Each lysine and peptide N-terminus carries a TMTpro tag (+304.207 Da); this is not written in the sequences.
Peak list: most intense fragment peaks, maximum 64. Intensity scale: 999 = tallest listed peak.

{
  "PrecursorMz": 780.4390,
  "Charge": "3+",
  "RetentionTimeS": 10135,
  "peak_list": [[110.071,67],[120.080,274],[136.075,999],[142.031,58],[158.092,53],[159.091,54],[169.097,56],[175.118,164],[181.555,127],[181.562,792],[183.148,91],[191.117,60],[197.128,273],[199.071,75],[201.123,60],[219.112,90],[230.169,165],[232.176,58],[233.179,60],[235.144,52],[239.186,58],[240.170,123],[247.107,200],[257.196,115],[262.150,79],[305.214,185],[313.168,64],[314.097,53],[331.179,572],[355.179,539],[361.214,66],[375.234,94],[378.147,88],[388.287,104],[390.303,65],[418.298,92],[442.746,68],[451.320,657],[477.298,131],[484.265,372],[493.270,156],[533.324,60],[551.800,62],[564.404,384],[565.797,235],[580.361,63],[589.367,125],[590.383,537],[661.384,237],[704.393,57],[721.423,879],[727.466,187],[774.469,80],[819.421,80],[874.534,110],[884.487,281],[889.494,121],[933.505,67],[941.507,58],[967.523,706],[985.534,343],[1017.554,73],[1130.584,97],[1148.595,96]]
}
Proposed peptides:
  ATLMYTYVFAFYLK (confidence 99%)
PTMs: only the fixed ones; Theoretical neutral mass: 2338.2932 Da; Precursor error: +0.8 ppm; Cleavages seen: 10 of 13; Protein match: E3 ubiquitin-protein ligase ARIH1 (ARIH1, Q9Y4X5); Species: Homo sapiens; Neutral mass: 2338.295 Da; Order taken from the database: A1-T2, V8-A10
Fragment matches: 120.080 -> immonium F | 136.075 -> immonium Y | 191.117 -> internal FA-CO | 219.112 -> internal FA | 305.214 -> cleaved tag | 451.320 -> y1 | 477.298 -> b2 | 564.404 -> y2 | 590.383 -> b3 | 721.423 -> b4 | 727.466 -> y3 | 874.534 -> y4 | 884.487 -> b5 | 967.523 -> b6-H2O | 985.534 -> b6 | 1130.584 -> b7-H2O | 1148.595 -> b7

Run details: Organism(s): Homo sapiens. The sample: strain: HEK293T; material: cell lysate; extract: DBIA-labelled cysteine peptides, streptavidin enrichment. Digested with trypsin. Data were collected with HCD fragmentation on Orbitrap Eclipse.